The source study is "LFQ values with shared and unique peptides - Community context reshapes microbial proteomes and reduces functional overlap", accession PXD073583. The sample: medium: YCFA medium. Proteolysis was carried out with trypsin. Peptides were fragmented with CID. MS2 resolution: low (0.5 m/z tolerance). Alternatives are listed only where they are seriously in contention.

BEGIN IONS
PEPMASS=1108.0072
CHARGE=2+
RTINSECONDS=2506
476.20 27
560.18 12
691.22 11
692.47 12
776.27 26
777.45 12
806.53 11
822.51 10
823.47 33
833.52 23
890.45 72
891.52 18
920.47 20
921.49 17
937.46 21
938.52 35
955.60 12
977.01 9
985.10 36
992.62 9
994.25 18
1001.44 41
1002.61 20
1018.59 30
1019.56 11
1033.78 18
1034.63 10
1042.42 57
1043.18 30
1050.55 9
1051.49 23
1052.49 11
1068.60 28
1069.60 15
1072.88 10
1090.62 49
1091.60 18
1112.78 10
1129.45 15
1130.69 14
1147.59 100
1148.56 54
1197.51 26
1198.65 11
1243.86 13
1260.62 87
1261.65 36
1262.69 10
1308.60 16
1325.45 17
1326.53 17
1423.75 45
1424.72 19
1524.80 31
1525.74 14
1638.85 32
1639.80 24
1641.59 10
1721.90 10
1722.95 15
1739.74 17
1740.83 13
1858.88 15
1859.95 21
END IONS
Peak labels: 1147.59 y12+, 1260.62 y13+, 890.45 y10+, 1042.42 y20++, 1148.56 y12+ M+1, 1423.75 y14+, 1261.65 y13+ M+1, 985.10 y19-H2O++, 938.52 b8-NH3+, 1638.85 y16+, 1524.80 y15+, 1018.59 y11+, 1068.60 b9+, 476.20 y5+, 1197.51 b10+, 1639.80 y16+ M+1, 1051.49 b9-NH3+, 833.52 y9+, 937.46 b8-H2O+, 1424.72 y14+ M+1, 891.52 y10+ M+1, 994.25 y19++, 1739.74 b16+, 1308.60 b11-NH3+, 1069.60 b9+ M+1, 1858.88 y18+, 1525.74 y15+ M+1, 1740.83 b16+ M+1, 955.60 b8+, 560.18 b5-NH3+, 1198.65 b10+ M+1, 1052.49 b9-NH3+ M+1, 1019.56 y11+ M+1, 691.22 b6+, 1721.90 b16-H2O+, 1050.55 b9-H2O+
Suggested sequence: MPQGYNTYIEQGGSNVSGGQK
Estimated confidence: very strong, 99%
PTMs: none | Elemental formula: C93H143N27O34S | Intensity explained: 67% | Cleavages seen: 12 of 20 | From protein: ATP-binding cassette, subfamily B (SAMN02745229_00583, A0A1M5TP92) | Organism: Butyrivibrio fibrisolvens